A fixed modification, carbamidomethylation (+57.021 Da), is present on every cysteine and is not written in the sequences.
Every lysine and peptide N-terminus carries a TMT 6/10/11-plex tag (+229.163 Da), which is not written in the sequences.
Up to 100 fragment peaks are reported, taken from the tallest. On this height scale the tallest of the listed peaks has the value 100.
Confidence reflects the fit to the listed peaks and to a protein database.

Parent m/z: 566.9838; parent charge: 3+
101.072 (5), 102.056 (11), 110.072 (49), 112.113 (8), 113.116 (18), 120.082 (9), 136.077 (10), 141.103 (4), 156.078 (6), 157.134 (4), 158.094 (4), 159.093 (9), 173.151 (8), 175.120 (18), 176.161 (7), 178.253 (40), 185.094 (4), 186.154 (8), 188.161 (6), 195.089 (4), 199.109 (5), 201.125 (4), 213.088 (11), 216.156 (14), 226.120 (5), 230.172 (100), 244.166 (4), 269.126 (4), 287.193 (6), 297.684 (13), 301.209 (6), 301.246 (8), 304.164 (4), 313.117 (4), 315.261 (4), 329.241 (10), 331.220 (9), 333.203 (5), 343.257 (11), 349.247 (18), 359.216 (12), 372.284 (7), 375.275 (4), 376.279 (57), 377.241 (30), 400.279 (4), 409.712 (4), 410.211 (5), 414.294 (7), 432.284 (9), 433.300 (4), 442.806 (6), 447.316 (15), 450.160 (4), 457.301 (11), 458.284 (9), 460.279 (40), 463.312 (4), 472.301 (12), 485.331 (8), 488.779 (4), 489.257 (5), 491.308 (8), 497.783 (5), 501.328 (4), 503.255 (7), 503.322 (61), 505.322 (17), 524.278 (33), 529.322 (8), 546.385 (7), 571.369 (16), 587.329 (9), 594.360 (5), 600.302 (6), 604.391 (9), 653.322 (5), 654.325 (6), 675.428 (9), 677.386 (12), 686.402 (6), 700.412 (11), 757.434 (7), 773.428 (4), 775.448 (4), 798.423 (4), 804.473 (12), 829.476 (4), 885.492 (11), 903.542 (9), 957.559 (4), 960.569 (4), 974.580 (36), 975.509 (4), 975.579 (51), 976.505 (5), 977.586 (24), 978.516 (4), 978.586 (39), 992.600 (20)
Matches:
* ELVEQGHWDK	almost certain, 99%
Chemical formula: C71[13C]8H121N17[15N]2O22; Monoisotopic mass: 1697.9143 Da; Protein's organism: Desulfitobacterium hafniense; Precursor neutral mass: 1697.930 Da
Interpreted peaks: {"101.072": "Q immonium", "102.056": "E immonium", "110.072": "H immonium", "159.093": "W immonium", "230.172": "tag ion", "331.220": "a1", "359.216": "b1", "376.279": "y1", "472.301": "b2", "491.308": "y2", "571.369": "b3", "677.386": "y3", "700.412": "b4", "885.492": "b6"}

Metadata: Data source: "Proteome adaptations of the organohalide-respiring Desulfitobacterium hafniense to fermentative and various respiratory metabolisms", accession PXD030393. The analysed material came from Desulfitobacterium hafniense DCB-2. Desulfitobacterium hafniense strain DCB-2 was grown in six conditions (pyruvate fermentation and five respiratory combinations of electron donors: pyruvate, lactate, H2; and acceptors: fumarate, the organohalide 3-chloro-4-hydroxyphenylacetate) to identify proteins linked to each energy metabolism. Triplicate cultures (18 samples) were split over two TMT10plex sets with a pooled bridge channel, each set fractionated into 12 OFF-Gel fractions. Sample details: strain: DCB-2; material: cells; extract: OFF-Gel peptide fraction; fraction: 02. Digested with trypsin. Instrument and fragmentation method: Orbitrap Fusion Lumos, HCD.